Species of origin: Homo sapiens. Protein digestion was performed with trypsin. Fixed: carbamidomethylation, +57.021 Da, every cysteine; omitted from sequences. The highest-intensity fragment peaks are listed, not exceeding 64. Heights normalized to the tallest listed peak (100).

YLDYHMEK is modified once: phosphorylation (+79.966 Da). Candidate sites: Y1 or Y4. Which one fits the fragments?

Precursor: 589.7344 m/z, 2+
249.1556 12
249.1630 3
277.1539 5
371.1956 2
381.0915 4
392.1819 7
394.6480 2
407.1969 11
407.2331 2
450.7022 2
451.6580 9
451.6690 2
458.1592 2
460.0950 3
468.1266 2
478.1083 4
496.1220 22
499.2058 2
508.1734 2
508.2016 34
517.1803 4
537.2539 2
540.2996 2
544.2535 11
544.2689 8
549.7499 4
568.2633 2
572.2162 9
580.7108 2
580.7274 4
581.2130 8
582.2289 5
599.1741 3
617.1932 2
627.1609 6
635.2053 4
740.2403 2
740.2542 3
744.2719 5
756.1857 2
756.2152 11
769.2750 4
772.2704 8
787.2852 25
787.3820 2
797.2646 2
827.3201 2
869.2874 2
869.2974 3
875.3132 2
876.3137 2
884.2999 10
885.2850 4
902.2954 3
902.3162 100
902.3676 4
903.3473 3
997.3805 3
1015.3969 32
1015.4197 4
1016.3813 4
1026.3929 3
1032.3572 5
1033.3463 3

The modification is placed on Y4, which gives YLDY(ph)HMEK. It is Y4, and not Y1, that fits y(7)^2 at 508.2016, y(6) at 902.3162 and y(7) at 1015.3969.

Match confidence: 99%
Fragment assignments: 407.1969: y(3) | 544.2535: y(4) | 787.2852: y(5) | 902.3162: y(6) | 451.6580: y(6)^2 | 1015.3969: y(7) | 508.2016: y(7)^2 | 277.1539: b(2) | 392.1819: b(3) | 635.2053: b(4) | 772.2704: b(5) | 1032.3572: b(7) | 769.2750: y(5)-H2O | 884.2999: y(6)-H2O | 997.3805: y(7)-H2O | 617.1932: b(4)-H2O | 249.1630: a(2) | 744.2719: a(5) | 580.7274: p-H2O^2 | 581.2130: p-NH3^2 | 496.1220: int(DY(ph)H) | 627.1609: int(DY(ph)HM)